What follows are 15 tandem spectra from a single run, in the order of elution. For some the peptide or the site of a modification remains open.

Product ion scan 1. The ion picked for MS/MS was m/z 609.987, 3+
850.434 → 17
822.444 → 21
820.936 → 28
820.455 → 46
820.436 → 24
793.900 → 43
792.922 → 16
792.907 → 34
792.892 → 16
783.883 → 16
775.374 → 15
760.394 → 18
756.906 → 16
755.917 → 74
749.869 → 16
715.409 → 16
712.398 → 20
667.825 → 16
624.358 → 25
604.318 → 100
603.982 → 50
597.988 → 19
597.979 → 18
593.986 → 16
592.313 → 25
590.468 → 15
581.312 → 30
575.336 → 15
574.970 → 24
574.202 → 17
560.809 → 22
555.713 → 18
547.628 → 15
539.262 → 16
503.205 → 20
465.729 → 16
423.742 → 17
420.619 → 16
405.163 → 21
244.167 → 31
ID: STESEKSAKEKELHPK
Posterior probability: 90%
Competing matches: n/a
Mods: none; Source protein: NADH dehydrogenase [ubiquinone] flavoprotein 3, mitochondrial (Ndufv3, Q8BK30); Organism: Mus musculus
Peak assignments: parent-17^3 = 604.318 | y13^2 = 755.917 | parent-18^3 = 603.982 | y2 = 244.167 | y14^2+i = 820.936 | y14^2 = 820.436 | b4 = 405.163 | y12^2 = 712.398 | b12^2 = 667.825 | b9-18^2 = 465.729 | b14-18^2 = 783.883 | b14^2 = 792.892 | b10^2 = 539.262

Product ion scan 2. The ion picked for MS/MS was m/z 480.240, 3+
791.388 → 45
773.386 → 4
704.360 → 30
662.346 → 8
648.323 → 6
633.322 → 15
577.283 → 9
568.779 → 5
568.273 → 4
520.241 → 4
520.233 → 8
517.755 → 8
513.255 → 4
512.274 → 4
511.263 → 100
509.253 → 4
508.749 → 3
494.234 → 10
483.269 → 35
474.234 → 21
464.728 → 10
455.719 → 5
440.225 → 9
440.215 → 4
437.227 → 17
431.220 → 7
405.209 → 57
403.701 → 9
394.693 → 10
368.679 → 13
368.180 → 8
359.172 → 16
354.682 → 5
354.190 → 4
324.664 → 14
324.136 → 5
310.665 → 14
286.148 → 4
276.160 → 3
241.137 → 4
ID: REPGAHSALDTRE
Posterior probability: 99%
Competing matches: n/a
Mods: none; Source protein: Secretogranin-1 (Chgb, P16014); Organism: Mus musculus
Peak assignments: b5 = 511.263 | y3 = 405.209 | y7 = 791.388 | a5 = 483.269 | y6 = 704.360 | parent-18^3 = 474.234 | b7-18^2 = 359.172 | y5 = 633.322 | b6^2 = 324.664 | b8-18^2 = 394.693 | y8^2 = 464.728 | b5-17 = 494.234 | y11^2 = 577.283 | b4 = 440.225 | b8^2 = 403.701 | b7^2 = 368.180 | b10^2 = 517.755 | y4 = 520.233 | b6 = 648.323 | y8-18^2 = 455.719 | b11^2+i = 568.779 | b11^2 = 568.273 | b10-18^2+i = 509.253 | y7-18 = 773.386 | b2 = 286.148 | y10-17^2 = 520.241 | b10-18^2 = 508.749

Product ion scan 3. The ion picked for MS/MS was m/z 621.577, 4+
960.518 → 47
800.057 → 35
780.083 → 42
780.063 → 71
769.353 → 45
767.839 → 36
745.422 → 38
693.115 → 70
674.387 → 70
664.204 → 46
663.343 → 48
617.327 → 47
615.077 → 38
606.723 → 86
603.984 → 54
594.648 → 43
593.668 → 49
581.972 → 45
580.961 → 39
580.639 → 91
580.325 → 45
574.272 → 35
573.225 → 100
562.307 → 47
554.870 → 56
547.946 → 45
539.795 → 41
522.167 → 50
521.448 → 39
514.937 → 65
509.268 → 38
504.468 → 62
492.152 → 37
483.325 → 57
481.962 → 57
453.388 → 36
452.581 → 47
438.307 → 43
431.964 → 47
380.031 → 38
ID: no peptide assigned

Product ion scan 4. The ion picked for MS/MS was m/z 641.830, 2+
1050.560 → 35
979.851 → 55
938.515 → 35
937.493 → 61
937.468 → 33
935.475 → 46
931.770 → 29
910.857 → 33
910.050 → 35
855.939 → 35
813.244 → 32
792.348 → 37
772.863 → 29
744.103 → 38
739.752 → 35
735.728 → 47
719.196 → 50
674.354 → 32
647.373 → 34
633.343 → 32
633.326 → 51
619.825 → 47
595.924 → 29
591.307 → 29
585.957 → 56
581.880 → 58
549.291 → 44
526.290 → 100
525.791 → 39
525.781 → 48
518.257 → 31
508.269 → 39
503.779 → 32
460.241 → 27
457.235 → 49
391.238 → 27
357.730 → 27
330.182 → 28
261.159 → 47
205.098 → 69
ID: TMLATRNFSGGK
Posterior probability: 99%
Competing matches: n/a
Mods: none; Source protein: Calcium/calmodulin-dependent protein kinase type II subunit alpha (Camk2a, P11798); Organism: Mus musculus
Peak assignments: a2 = 205.098 | y9 = 937.493 | parent-17^2 = 633.326 | y3 = 261.159 | b8 = 935.475 | y10^2 = 525.791 | y10 = 1050.560 | b6 = 674.354 | b5 = 518.257 | y11^2 = 591.307 | y4-18 = 330.182 | y9-18^2 = 460.241

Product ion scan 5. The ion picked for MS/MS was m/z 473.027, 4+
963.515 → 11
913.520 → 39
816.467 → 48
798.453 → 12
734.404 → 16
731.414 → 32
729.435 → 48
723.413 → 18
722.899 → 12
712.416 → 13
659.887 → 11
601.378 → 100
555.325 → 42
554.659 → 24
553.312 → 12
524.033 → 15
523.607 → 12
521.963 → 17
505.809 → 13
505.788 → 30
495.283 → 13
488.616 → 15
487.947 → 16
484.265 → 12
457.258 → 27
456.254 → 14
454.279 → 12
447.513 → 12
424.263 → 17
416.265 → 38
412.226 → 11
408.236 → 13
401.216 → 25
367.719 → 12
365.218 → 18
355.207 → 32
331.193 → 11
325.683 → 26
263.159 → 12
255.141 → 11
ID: SKTKVGQSQNKSKVKIE
Posterior probability: 65%
Competing matches: n/a
Peak assignments: b6 = 601.378 | b7 = 729.435 | b8 = 816.467 | y7^2 = 416.265 | b7^2 = 365.218 | b7-17 = 712.416 | b8-18 = 798.453 | y13^2 = 722.899

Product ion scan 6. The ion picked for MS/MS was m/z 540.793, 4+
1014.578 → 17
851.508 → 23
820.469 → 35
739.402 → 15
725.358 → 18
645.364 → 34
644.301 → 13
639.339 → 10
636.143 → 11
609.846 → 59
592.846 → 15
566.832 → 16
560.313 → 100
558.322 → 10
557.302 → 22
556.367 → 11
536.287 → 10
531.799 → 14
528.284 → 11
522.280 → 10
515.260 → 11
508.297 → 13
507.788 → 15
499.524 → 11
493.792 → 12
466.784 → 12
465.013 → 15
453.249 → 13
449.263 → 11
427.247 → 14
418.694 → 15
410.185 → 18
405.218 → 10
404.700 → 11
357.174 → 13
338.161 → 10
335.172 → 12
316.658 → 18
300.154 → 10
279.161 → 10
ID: QVKGGSQGEAVGELPRGKLYS
Posterior probability: 90%
Competing matches: n/a
Mods: none; Source protein: 2',3'-cyclic-nucleotide 3'-phosphodiesterase (Cnp, P16330); Organism: Mus musculus
Peak assignments: y10^2 = 560.313 | y11^2 = 609.846 | y7 = 820.469 | y12^2 = 645.364 | b6 = 557.302 | b8-17 = 725.358 | y9^2 = 531.799 | b5-17 = 453.249 | internal-EAV = 300.154 | parent-18^4 = 536.287

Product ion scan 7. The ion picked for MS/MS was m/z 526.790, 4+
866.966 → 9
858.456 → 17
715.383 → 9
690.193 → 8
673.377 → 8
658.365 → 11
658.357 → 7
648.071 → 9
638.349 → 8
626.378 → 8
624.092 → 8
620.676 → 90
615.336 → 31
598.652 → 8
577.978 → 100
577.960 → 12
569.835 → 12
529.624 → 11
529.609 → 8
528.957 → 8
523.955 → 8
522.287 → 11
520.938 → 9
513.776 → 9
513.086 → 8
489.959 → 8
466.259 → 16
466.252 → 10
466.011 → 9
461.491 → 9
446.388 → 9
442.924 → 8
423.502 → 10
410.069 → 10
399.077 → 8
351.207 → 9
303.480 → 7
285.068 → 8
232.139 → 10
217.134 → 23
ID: MIKFEEAVIARDRALEGR
Posterior probability: 90%
Competing matches: n/a
Mods: none; Source protein: Trafficking protein particle complex subunit 5 (Trappc5, Q9CQA1); Organism: Mus musculus
Peak assignments: y15^3 = 577.978 | y16^3 = 620.676 | a2 = 217.134 | y10-18^2 = 569.835 | y9^2 = 522.287 | y17^3 = 658.365 | y2 = 232.139 | y6^2 = 351.207 | y9-17^2 = 513.776 | y12^3 = 442.924 | y14^3 = 528.957

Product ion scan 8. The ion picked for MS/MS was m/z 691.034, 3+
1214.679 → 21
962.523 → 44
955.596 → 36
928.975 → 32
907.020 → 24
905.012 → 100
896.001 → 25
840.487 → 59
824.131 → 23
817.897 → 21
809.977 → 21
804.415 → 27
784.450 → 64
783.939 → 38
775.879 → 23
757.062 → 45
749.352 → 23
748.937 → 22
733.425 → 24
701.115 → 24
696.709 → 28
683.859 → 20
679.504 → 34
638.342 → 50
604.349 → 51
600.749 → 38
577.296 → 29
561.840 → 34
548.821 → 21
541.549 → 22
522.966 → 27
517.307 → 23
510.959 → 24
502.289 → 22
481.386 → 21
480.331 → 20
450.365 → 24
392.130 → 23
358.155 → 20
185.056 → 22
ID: TLKSHLTDKGILTSALEDE
Posterior probability: 90%
Competing matches: n/a
Mods: none; Source protein: Phosphatidate cytidylyltransferase 2 (Cds2, Q99L43); Organism: Mus musculus
Peak assignments: b17^2 = 905.012 | b16^2 = 840.487 | b18^2 = 962.523 | b15^2 = 783.939 | y17^2 = 928.975 | b17-18^2 = 896.001 | y3 = 392.130

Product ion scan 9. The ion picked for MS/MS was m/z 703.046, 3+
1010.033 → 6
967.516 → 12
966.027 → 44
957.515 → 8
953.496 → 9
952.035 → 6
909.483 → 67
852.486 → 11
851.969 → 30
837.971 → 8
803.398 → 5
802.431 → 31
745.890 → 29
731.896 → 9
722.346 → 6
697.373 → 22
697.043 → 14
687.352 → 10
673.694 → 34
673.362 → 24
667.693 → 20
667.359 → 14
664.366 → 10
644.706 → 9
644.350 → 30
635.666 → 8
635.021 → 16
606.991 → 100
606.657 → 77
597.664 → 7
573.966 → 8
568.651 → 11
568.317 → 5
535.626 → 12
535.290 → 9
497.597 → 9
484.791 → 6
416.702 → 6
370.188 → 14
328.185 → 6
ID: SSFKGNTQIYKHVIVDLSA
Posterior probability: 90%
Competing matches: n/a
Mods: none; Source protein: Leucine-rich glioma-inactivated protein 1 (Lgi1, Q9JIA1); Organism: Mus musculus
Peak assignments: b16^2 = 909.483 | b17^2 = 966.027 | b14^2 = 802.431 | b15^2 = 851.969 | b13^2 = 745.890 | parent-17^3 = 697.373 | parent-18^3 = 697.043 | b12-18^2 = 687.352 | b17-17^2 = 957.515 | b7 = 722.346 | internal-IVD = 328.185 | b8-18^2 = 416.702

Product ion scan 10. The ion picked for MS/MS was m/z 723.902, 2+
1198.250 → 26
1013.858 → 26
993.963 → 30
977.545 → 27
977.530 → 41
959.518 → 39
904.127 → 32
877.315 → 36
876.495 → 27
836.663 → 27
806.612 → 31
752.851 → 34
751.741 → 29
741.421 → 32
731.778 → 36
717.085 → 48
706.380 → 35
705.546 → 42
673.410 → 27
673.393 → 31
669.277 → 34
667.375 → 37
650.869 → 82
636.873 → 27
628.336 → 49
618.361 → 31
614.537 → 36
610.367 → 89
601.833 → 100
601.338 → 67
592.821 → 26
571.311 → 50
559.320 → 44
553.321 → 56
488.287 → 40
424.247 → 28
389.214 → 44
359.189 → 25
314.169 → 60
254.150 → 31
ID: (ac)-ADIKTGIFAKNVQ
Posterior probability: 99%
Competing matches: n/a
Mods: acetylation on the N-terminus; Source protein: Amphiphysin (Amph, Q7TQF7); Organism: Mus musculus
Peak assignments: b12^2 = 650.869 | b11^2 = 601.338 | a3 = 314.169 | y10^2 = 553.321 | b5 = 571.311 | b6 = 628.336 | y5 = 559.320 | y4 = 488.287 | b9 = 959.518 | y12^2 = 667.375 | y6 = 706.380 | b7 = 741.421 | y9 = 977.545 | y8 = 876.495 | b11-17^2 = 592.821

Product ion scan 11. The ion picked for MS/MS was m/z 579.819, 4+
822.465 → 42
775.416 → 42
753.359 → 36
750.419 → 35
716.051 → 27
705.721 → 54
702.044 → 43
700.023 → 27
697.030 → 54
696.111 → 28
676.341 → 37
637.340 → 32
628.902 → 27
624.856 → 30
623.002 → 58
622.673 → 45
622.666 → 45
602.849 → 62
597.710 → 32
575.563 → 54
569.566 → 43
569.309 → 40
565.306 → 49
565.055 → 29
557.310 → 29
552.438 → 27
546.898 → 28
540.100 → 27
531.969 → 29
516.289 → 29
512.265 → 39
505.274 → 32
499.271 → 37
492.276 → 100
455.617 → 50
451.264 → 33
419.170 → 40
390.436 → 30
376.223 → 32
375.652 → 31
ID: VLSQRQRDELNRAIADYLR
Posterior probability: 90%
Competing matches: n/a
Mods: none; Source protein: Platelet-activating factor acetylhydrolase IB subunit beta (Pafah1b1, P63005); Organism: Mus musculus
Peak assignments: b8^2 = 492.276 | y10^2 = 602.849 | b16^3+i = 623.002 | parent-17^4 = 575.563 | b16^3 = 622.673 | y17^3 = 702.044 | b13-17^2 = 775.416 | b12^3 = 499.271 | y6 = 750.419 | y3 = 451.264 | y5 = 637.340

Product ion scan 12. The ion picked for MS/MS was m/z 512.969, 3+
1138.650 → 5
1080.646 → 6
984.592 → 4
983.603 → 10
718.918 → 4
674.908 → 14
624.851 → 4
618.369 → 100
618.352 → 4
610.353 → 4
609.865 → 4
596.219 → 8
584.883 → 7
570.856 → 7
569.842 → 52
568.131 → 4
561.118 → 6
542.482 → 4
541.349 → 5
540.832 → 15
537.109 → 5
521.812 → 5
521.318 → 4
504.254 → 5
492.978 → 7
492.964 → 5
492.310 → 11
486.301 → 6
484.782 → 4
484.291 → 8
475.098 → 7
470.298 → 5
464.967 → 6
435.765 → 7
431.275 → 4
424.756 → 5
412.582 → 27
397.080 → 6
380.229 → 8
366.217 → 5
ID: TSLPPLYRVQLLH
Posterior probability: 90%
Competing matches: n/a
Mods: none; Source protein: DmX-like protein 2 (Dmxl2, Q8BPN8); Organism: Mus musculus
Peak assignments: y10^2 = 618.369 | y9^2 = 569.842 | y10^3 = 412.582 | y11^2 = 674.908 | y8^2 = 521.318 | y10-17^2 = 609.865

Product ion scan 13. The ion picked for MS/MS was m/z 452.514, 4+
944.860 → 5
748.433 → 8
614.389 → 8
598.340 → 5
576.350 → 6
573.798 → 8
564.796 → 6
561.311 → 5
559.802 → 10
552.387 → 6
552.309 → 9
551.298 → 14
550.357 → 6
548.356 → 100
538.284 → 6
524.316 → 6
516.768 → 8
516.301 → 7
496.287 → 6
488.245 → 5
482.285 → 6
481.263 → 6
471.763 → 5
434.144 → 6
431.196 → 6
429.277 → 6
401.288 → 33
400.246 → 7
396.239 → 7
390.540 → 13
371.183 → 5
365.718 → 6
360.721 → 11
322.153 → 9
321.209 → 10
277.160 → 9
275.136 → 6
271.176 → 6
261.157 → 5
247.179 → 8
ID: AKKVGYTPDWIFLLR
Posterior probability: 90%
Competing matches: n/a
Mods: none
Peak assignments: y4 = 548.356 | y3 = 401.288 | b10^2 = 573.798 | b7 = 748.433 | y2-17 = 271.176 | b10-18^2 = 564.796 | b7-18^2 = 365.718 | internal-IF = 261.157 | b9-18^2 = 471.763

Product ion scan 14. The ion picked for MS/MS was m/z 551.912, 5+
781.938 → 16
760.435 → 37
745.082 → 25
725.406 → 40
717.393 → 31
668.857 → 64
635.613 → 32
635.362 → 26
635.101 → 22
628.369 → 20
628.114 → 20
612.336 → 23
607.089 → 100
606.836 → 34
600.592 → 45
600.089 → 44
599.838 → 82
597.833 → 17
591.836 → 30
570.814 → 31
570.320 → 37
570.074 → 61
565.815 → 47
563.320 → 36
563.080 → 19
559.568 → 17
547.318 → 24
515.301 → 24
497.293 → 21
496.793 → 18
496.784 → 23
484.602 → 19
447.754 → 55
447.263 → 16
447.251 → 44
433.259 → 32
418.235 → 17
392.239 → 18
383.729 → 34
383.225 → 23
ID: RRPNLQQVTENLIKKYGTHFLLS
Posterior probability: 90%
Competing matches: n/a
Mods: none; Source protein: BMP/retinoic acid-inducible neural-specific protein 2 (Brinp2, Q6DFY8); Organism: Mus musculus
Peak assignments: b11^2 = 668.857 | b7^2 = 447.251 | b12^2 = 725.406 | y6 = 717.393 | b9^2 = 547.318 | b6^2 = 383.225 | b8^2+i = 497.293 | b8^2 = 496.793 | b13^2 = 781.938

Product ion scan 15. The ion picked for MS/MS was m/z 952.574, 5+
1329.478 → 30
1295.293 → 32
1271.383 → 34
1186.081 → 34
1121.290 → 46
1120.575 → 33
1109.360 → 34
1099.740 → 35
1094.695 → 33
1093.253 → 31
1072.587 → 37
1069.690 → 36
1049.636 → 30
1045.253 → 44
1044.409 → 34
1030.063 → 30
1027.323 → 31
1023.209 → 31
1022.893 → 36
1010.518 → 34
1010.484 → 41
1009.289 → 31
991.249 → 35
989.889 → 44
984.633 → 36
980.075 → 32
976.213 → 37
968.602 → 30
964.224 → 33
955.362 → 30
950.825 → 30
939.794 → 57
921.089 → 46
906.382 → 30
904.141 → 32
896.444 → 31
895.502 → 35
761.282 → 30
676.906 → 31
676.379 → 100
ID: no confident match

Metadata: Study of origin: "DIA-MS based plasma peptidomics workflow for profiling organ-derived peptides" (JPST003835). The origin of the sample is Mus musculus. Sample preparation did not include digestion with a protease. Instrument used: timsTOF HT.